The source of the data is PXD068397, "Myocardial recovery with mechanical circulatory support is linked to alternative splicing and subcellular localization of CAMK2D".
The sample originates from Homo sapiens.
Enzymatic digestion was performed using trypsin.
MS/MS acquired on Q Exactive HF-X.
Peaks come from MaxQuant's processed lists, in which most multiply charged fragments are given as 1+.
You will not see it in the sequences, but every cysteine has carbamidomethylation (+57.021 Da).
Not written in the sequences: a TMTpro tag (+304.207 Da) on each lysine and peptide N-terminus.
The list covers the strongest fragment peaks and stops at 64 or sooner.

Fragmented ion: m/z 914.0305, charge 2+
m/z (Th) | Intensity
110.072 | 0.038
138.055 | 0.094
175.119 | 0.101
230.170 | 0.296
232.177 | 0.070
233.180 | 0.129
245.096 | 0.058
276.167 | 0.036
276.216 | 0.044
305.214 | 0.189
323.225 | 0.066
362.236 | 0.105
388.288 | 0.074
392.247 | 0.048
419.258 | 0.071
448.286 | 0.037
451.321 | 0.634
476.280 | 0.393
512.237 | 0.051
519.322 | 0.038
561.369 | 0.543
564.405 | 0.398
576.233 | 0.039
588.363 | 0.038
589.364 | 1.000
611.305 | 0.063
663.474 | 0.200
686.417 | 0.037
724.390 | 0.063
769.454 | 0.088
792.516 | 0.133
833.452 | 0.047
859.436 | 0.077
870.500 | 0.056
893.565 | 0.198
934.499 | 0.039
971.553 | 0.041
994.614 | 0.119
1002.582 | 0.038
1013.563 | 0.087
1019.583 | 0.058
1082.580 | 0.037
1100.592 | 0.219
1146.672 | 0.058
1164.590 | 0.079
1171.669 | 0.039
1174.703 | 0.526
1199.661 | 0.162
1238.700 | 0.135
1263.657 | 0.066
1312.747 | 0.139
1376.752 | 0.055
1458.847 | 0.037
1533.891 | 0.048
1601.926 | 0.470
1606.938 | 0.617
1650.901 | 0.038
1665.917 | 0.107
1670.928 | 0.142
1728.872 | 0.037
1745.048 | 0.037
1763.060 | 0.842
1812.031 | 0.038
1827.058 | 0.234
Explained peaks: 305.214 is cleaved tag; 362.236 is b1; 419.258 is b2; 448.286 is a3; 451.321 is y1; 476.280 is b3; 561.369 is a4; 564.405 is y2; 576.233 is PM[+15.9949]TTE internal; 589.364 is b4; 663.474 is y3; 686.417 is b5; 769.454 is b6-CH4SO; 792.516 is y4; 833.452 is b6; 870.500 is b7-CH4SO; 893.565 is y5; 934.499 is b7; 971.553 is b8-CH4SO; 994.614 is y6; 1100.592 is b9-CH4SO; 1164.590 is b9; 1174.703 is y8-CH4SO; 1199.661 is b10-CH4SO; 1238.700 is y8; 1263.657 is b10; 1312.747 is b11-CH4SO; 1376.752 is b11; 1827.058 is precursor
Likeliest peptide: GGGLPM[+15.9949]TTEVLK (high, 99%)
PTMs: oxidation on M6 | Molecular formula: C68[13C]14H141N15[15N]4O24S | Matched intensity: 59% | Protein: Pleckstrin homology domain-containing family A member 2 (PLEKHA2, Q9HB19) | Position in protein: 119-130 | Taxon: Homo sapiens | Order taken from the database: none